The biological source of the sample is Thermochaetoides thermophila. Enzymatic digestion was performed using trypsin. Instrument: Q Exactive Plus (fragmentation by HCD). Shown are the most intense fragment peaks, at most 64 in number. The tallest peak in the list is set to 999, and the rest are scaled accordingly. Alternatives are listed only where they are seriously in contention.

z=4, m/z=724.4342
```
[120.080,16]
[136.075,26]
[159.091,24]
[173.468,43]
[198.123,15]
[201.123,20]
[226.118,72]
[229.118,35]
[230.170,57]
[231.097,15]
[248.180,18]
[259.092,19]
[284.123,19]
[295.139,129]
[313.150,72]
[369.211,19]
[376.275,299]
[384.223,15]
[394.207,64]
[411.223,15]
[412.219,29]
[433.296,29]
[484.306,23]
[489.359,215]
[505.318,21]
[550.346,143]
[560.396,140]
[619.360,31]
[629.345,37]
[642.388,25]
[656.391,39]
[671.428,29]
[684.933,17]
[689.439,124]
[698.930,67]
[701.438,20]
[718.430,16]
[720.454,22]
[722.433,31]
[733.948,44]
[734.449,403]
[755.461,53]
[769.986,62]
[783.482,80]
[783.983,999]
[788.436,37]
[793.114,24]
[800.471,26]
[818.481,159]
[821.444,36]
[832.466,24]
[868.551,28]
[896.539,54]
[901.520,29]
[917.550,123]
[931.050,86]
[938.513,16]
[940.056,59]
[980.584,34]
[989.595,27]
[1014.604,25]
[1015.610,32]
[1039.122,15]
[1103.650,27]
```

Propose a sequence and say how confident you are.
1. [TMT6plex]-GGVADLK[TMT6plex]PSLAVPQSVVEEALK[TMT6plex] | secure, 99%

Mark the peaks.
198.123 (internal PQ-CO), 201.123 (internal SL), 226.118 (internal PQ), 229.118 (internal DL), 230.170 (cleaved tag), 231.097 (internal EE-CO), 259.092 (internal EE), 295.139 (internal PQS-H2O), 313.150 (internal PQS), 369.211 (internal PSLA), 376.275 (y1), 412.219 (internal VPQS), 489.359 (y2), 550.346 (b7^2+), 560.396 (y3), 629.345 (b5), 642.388 (b9^2+), 671.428 (y4-H2O), 689.439 (y4), 698.930 (b10^2+), 718.430 (y16^3+), 734.449 (b11^2+), 783.983 (b12^2+), 800.471 (y5-H2O), 818.481 (y5), 896.539 (b14^2+), 917.550 (y6), 931.050 (b15-H2O^2+), 940.056 (b15^2+), 980.584 (b16-H2O^2+), 989.595 (b16^2+), 1039.122 (b17^2+), 1103.650 (y8)

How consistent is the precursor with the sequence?
The m/z calculates to 724.4347, so the error is -0.7 ppm.

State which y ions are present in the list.
y1, y2, y3, y4, y5, y6, y8 and y16.

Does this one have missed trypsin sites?
No missed cleavages.

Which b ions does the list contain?
b5, b7, b9, b10, b11, b12, b14, b15, b16 and b17.